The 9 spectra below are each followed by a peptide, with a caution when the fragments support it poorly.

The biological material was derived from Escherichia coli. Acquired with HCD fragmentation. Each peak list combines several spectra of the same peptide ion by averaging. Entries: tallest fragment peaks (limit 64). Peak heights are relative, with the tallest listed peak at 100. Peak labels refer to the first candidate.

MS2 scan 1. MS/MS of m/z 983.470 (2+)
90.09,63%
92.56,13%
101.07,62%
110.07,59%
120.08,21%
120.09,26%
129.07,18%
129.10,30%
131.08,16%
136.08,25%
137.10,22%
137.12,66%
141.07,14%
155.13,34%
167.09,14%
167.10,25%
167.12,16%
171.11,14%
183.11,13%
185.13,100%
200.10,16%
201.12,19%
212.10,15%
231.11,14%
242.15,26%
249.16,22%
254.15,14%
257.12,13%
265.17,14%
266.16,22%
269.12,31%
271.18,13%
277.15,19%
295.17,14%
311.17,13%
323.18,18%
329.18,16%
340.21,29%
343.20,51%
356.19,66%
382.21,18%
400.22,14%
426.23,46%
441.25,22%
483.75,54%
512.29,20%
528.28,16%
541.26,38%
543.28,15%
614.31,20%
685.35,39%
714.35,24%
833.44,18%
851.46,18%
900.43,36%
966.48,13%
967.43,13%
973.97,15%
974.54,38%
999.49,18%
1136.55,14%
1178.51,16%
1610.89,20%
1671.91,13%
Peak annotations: y1 +K(+8.01) at 155.13, y3 +GQ at 340.21, y4 +T at 441.25, y5 +A at 512.29, y7 +SD at 714.35, y8 +W at 900.43, y9 +V at 999.49, y10 +H at 1136.55, b2 +LG at 171.11, b4 +TQ at 400.22, b9 at 967.43, y1-H2O at 137.12, y2-H2O at 265.17, y2-NH3 at 266.16, y3-NH3 at 323.18, b3-H2O at 254.15, b4-H2O at 382.21, immonium Q at 101.07, immonium H at 110.07
Possible peptides:
- LGTQANNMHVWSDATGQK(+8.01) 99%

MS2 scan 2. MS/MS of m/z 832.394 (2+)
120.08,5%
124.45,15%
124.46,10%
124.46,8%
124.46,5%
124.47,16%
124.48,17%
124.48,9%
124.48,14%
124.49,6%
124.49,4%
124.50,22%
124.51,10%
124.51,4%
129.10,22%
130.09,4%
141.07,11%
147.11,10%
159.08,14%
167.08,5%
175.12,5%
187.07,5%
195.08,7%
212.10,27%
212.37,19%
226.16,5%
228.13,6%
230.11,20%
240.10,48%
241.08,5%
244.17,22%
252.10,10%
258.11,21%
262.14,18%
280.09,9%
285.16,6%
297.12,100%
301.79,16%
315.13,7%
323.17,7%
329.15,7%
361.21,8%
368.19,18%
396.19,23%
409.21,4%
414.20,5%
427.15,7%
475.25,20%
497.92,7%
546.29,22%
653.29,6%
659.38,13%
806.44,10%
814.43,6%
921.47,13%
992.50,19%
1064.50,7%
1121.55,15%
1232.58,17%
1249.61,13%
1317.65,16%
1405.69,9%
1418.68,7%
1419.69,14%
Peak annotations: y1 +K at 147.11, y2 +D at 262.14, y3 +V at 361.21, y4 +N at 475.25, y5 +A at 546.29, y6 +L at 659.38, y7 +F at 806.44, y8 +D at 921.47, y9 +A at 992.50, y10 +E at 1121.55, y11 +Q at 1249.61, y13 +GV at 1405.69, y1-H2O at 129.10, y1-NH3 at 130.09, y11-NH3 at 1232.58, b2-H2O at 241.08, AGV internal at 228.13, GVQ internal at 285.16, QEA internal at 329.15, GVQE internal at 414.20, immonium F at 120.08
Possible peptides:
- (+58.01)-EAGVQEADFLANVDK 99%

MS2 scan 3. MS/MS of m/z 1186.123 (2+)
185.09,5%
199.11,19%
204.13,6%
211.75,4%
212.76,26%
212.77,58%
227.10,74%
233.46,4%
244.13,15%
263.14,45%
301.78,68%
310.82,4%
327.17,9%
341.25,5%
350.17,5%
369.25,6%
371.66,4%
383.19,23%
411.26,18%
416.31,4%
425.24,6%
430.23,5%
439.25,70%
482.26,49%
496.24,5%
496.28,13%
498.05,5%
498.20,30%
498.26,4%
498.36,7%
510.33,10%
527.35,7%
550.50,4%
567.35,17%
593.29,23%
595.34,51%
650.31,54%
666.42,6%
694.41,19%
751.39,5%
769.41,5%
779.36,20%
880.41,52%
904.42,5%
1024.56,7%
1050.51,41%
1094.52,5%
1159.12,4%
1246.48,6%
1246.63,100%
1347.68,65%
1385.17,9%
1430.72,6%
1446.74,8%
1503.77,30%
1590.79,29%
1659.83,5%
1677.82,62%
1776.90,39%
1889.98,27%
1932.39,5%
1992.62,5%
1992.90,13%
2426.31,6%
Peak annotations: y2 +GK at 204.13, y4 +YE at 496.24, y5 +P at 593.29, y6 +G at 650.31, y7 +E at 779.36, y8 +T at 880.41, y10 +GI at 1050.51, y12 +PV at 1246.63, y13 +T at 1347.68, y14 +V at 1446.74, y15 +G at 1503.77, y16 +S at 1590.79, y17 +S at 1677.82, y18 +V at 1776.90, y19 +I at 1889.98, b4 at 383.19, b5 +V at 482.26, b6 +I at 595.34, b7 +V at 694.41, b11 at 1024.56, y17-H2O at 1659.83, a6 at 567.35, a7 at 666.42, TP internal at 199.11, PE internal at 227.10, SGV internal at 244.13, VPEV internal at 425.24, PEVI internal at 439.25
Possible peptides:
- GVPEVIVSSGVTPVGITEGPYEGK 99%

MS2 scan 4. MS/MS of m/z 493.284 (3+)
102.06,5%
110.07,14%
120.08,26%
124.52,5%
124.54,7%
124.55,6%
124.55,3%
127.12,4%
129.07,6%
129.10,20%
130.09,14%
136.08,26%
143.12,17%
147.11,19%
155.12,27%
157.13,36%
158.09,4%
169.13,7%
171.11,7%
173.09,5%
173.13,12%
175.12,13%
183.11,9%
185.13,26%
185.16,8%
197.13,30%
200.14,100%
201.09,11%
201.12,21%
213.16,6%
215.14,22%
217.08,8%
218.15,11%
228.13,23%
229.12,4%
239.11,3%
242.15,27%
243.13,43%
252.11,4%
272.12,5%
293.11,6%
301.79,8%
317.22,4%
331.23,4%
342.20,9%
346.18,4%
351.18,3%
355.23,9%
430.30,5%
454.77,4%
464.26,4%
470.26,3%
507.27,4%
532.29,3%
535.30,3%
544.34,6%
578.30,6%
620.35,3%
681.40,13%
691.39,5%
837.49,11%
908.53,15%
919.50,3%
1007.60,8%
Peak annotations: y1 +K at 147.11, y2 +A at 218.15, y3 +L at 331.23, y4 +V at 430.30, y5 +N at 544.34, y6 +H at 681.40, y8 +GV at 837.49, y9 +A at 908.53, y9^2+ at 454.77, y10 +V at 1007.60, b2 +(+58.01)-AV at 229.12, b3 +L at 342.20, y1-H2O at 129.10, y1-NH3 at 130.09, y2-H2O at 200.14, a1 at 102.06, a2 at 201.12, VAG internal at 228.13, VHN internal at 351.18, HNVL internal at 464.26, immonium H at 110.07
Possible peptides:
- (+58.01)-AVLEVAGVHNVLAK 99%

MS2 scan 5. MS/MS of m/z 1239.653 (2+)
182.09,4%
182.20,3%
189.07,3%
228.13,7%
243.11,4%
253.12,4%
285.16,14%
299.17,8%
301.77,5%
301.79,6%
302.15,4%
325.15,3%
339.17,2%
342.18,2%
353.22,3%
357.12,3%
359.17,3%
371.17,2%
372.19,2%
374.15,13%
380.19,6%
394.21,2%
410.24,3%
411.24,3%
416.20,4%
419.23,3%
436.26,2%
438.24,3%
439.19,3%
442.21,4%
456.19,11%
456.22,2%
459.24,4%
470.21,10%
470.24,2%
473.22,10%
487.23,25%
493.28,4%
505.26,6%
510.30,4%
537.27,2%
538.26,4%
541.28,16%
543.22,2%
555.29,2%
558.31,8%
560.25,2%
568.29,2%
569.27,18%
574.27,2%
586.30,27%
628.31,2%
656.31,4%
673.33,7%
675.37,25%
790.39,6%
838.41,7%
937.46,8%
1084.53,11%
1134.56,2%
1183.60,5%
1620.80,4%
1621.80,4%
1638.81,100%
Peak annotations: y5 at 505.26, y7 +GI at 675.37, y8 +D at 790.39, y9 +F at 937.46, y10 +F at 1084.53, y11 +V at 1183.60, y16 at 1638.81, b3 +AVQ at 299.17, y16-H2O at 1620.80, y16-NH3 at 1621.80, VQ internal at 228.13, GNA internal at 243.11, ANV internal at 285.16, VFF internal at 394.21, VVFF internal at 493.28
Possible peptides:
- AVQDGLKKGNANVVFFDGITAGEK 90%

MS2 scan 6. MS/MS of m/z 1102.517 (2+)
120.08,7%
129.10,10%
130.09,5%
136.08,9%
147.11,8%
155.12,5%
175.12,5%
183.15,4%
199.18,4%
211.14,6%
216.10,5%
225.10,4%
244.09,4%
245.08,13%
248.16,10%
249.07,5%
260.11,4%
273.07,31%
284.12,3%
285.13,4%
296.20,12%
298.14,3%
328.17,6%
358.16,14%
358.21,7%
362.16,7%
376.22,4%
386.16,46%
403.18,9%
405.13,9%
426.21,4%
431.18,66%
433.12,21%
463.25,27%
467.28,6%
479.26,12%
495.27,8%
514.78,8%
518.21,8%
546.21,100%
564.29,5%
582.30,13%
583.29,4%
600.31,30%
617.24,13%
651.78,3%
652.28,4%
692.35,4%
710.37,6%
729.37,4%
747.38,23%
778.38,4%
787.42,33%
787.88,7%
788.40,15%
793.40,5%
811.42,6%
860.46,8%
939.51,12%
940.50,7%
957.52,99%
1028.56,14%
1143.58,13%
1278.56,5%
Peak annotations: y1 +K at 147.11, y2 +T at 248.16, y3 +Q at 376.22, y4 +S at 463.25, y5 +H at 600.31, y6 +F at 747.38, y7 +L at 860.46, y8 +P at 957.52, y9 +A at 1028.56, y9^2+ at 514.78, y10 +D at 1143.58, y1-H2O at 129.10, y1-NH3 at 130.09, y3-H2O at 358.21, y5-H2O at 582.30, y6-H2O at 729.37, y8-H2O at 939.51, y8-NH3 at 940.50, DAP internal at 284.12, PLFH internal at 495.27, PLFHSQ internal at 710.37, immonium F at 120.08, immonium Y at 136.08
Possible peptides:
- DGVYHC(+57.02)LICDAPLFHSQTK 99%

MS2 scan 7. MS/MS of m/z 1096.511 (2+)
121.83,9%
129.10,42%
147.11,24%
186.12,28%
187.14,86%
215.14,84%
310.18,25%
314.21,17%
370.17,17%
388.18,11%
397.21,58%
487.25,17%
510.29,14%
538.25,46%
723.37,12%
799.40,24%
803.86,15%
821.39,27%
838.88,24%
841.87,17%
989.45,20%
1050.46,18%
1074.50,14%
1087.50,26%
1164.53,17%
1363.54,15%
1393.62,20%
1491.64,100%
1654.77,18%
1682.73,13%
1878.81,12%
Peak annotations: y1 +K at 147.11, y2 +Y at 310.18, y3 +S at 397.21, y4 +I at 510.29, y7 +TGM at 799.40, y15 at 1654.77, y17 +SD(+21.98) at 1878.81, y18^2+ +V at 989.45, b2 +TI at 215.14, b3 +V at 314.21, b5 +SD(+21.98) at 538.25, b7 +GK at 723.37, b13 at 1393.62, b16 +TGM at 1682.73, b16^2+ at 841.87, y1-H2O at 129.10, a2 at 187.14, p-H2O^2+ at 1087.50, GK internal at 186.12
Possible peptides:
- TIVSDGKPQTDNDTGMISYK, carrying a sodium ion in place of a proton (+21.982 Da) at an undetermined site 99%

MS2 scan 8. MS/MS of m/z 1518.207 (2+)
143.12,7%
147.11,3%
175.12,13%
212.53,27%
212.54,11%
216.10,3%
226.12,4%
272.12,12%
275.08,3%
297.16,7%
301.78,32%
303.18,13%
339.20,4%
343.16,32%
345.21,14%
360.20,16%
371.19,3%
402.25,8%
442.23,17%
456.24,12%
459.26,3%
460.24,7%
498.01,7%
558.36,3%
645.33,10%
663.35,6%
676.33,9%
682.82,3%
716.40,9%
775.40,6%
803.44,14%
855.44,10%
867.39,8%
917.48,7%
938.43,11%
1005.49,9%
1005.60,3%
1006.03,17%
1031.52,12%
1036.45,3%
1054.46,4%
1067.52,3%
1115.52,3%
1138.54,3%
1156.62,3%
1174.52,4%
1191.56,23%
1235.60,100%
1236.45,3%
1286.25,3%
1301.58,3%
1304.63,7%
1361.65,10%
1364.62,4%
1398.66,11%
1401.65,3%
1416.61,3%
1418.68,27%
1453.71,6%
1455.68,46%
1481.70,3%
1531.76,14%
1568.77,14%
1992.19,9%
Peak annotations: y1 +R at 175.12, y2 +Q at 303.18, y3 +V at 402.25, y7 at 716.40, y8 +S at 803.44, y9 +N at 917.48, y10 +N at 1031.52, y11 +C(+57.02) at 1191.56, y12 +I at 1304.63, y13 +G at 1361.65, y14 +G at 1418.68, y15 +I at 1531.76, b6 at 663.35, y11-NH3 at 1174.52, y14-NH3 at 1401.65, b6-H2O at 645.33
Possible peptides:
- EPHSVIGSSCIGAS(+79.97)VIGGIC(+57.02)NNSGGSLVQR 50%
- EPHSVIGSS(+79.97)CIGASVIGGIC(+57.02)NNSGGSLVQR 20%
- EPHSVIGS(+79.97)SCIGASVIGGIC(+57.02)NNSGGSLVQR 20%
- something unlisted 10%

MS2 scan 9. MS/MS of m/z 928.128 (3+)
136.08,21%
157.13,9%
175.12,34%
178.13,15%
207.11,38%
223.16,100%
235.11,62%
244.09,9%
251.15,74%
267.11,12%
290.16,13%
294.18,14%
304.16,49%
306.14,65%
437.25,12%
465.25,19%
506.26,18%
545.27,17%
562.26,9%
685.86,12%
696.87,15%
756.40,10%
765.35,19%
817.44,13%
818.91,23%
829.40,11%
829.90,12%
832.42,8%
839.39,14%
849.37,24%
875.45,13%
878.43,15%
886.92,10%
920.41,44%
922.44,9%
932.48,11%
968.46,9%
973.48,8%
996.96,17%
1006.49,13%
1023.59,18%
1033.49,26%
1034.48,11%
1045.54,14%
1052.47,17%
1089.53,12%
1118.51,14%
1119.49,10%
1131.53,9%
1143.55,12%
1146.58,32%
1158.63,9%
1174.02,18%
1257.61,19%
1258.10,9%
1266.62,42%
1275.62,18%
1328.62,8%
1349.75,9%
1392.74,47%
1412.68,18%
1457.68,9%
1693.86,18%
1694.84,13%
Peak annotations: y1 +R at 175.12, y5 at 562.26, y8 +ASE at 849.37, y9 +A at 920.41, y10 +I at 1033.49, y11 +L at 1146.58, y12 +E at 1275.62, y13 +H at 1412.68, y16 +PLA at 1693.86, y24^2+ at 1266.62, b2 +HI at 251.15, b10 at 1089.53, b10^2+ at 545.27, b13^2+ +PLA at 685.86, b15^2+ +HE at 818.91, b16^2+ +L at 875.45, y12-H2O at 1257.61, y24-NH3^2+ at 1258.10, a2 at 223.16, HE internal at 267.11, y10 isotope at 1034.48, y16 isotope at 1694.84
Possible peptides:
- HITGLMANHNPLAHELIAASEQSGDR 90%